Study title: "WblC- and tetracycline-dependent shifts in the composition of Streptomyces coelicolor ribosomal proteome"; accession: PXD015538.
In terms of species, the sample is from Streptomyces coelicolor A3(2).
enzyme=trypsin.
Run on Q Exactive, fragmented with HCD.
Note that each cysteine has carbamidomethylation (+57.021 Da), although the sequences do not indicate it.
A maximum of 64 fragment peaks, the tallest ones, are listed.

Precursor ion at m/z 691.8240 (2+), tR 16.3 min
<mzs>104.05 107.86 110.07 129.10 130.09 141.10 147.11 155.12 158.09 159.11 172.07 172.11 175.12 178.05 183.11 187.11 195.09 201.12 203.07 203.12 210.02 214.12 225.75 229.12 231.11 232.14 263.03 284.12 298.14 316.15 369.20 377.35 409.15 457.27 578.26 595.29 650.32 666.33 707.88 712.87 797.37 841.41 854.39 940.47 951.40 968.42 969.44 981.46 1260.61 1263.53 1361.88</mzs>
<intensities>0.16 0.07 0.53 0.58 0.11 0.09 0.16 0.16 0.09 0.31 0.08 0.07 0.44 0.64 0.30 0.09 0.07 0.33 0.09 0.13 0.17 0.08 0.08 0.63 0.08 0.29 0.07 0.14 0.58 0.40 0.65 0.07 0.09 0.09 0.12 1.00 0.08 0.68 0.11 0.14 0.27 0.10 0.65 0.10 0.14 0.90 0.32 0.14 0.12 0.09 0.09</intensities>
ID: LDSVNGMAPEHGR (99%)
Monoisotopic mass: 1381.6408 Da
Explained intensity: 66%
From protein: Transcription termination factor Rho (rho, Q8CJR6)
Residues: 386-398
Organism: Streptomyces coelicolor
Neutral mass: 1381.633 Da
Identified fragments: y5 at 595.29; y9 at 968.42; y6 at 666.33; y8 at 854.39; y3 at 369.20; b2 at 229.12; b3-H2O at 298.14; imm. H at 110.07; y1 at 175.12; b3 at 316.15; a2 at 201.12; SV-CO internal at 159.11; y2 at 232.14; y7 at 797.37; imm. M at 104.05; y9-NH3 at 951.40; y5-NH3 at 578.26; DS internal at 203.07; y1-NH3 at 158.09; SV internal at 187.11; VN internal at 214.12; NG internal at 172.07; HG internal at 195.09